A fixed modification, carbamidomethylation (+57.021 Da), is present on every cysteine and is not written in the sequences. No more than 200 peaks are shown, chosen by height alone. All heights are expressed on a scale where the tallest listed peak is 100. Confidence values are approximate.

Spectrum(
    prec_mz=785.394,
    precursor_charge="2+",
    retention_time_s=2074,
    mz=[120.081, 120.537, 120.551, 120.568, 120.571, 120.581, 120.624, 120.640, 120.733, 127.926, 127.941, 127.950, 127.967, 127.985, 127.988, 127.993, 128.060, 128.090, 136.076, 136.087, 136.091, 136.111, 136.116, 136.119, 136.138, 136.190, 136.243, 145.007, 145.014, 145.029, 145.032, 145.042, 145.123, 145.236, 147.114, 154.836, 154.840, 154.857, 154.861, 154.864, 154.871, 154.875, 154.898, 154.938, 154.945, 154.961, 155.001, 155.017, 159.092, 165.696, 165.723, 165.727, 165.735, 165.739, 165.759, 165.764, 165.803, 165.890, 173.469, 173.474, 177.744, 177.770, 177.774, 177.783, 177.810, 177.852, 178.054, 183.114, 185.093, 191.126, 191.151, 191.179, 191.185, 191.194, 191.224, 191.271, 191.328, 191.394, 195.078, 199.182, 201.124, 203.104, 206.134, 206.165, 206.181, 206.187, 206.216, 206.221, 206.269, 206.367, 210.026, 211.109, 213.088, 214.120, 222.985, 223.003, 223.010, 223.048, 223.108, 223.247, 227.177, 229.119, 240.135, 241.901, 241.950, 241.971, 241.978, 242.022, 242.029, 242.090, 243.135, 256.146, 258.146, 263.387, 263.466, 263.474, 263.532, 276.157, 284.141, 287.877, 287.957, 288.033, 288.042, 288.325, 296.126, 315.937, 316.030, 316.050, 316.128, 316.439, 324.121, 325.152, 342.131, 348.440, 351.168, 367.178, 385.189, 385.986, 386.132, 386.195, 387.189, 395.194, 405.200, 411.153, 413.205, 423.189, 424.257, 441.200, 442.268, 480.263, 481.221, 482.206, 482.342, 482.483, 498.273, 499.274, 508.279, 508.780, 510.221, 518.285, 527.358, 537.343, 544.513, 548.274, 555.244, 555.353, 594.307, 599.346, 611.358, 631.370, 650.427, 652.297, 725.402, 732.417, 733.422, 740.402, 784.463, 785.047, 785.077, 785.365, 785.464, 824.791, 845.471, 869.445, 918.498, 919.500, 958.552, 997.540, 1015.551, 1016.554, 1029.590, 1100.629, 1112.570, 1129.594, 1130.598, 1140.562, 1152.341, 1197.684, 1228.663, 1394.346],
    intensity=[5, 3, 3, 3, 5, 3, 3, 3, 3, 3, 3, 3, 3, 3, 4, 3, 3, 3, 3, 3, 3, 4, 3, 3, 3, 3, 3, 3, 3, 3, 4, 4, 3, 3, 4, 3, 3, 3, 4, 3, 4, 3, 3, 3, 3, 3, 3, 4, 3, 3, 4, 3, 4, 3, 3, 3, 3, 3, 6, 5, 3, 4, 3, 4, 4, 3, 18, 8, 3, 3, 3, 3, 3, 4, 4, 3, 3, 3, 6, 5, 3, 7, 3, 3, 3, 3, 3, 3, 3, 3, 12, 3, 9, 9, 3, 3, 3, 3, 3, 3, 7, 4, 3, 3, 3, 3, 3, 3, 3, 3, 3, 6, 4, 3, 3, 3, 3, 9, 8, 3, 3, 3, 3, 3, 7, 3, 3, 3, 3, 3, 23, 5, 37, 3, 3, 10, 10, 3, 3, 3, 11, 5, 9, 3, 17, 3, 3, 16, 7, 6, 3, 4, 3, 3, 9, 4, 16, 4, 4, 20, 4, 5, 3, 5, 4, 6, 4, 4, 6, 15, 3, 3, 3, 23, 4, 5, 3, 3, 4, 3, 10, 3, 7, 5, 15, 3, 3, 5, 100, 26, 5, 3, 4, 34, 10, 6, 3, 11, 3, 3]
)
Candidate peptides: {"(pyro)-QTEVNPWTIIEEK": 0.99}
Explained intensity: 49%
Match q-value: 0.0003
Ions assigned: y8 (1015.551), b3 (342.131), y9 (1129.594), y8 13C (1016.554), b3-H2O (324.121), y6 (732.417), y4 (518.285), a4 (413.205), y8 2+ (508.279), b4 (441.200), y5 (631.370), y7 (918.498), y3-H2O (387.189), PWT internal (385.189), y9 13C (1130.598), PWT-H2O internal (367.178), b2 (213.088), y2 (276.157), y3 (405.200), VN internal (214.120), PWTI internal (498.273), PW internal (284.141), II internal (227.177), PWTII internal (611.358), PW-CO internal (256.146), b2-H2O (195.078), II-CO internal (199.182), PWTIIE internal (740.402), y8-H2O (997.540), y8 2+ 13C (508.780), y1 (147.114), PWTI internal 13C (499.274), EV internal (229.119), y2-H2O (258.146), b5 (555.244), y9-NH3 (1112.570), y6 13C (733.422), b4-H2O (423.189), b6 (652.297), y7 13C (919.500), a2 (185.093), PWT internal 13C (386.195), imm(W) (159.092), IE internal (243.135), EV-H2O internal (211.109), y10 (1228.663), EV-CO internal (201.124)

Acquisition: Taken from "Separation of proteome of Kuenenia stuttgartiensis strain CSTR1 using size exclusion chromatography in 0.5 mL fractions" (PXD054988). The material is from Candidatus Kuenenia stuttgartensis. Experimental condition: run type: fraction series; strain: CSTR1; material: cell extract; extract: size exclusion fraction F3 (0.5 mL); fraction: F3. The sample was digested using trypsin. MS instrument: Orbitrap Fusion | fragmentation: HCD.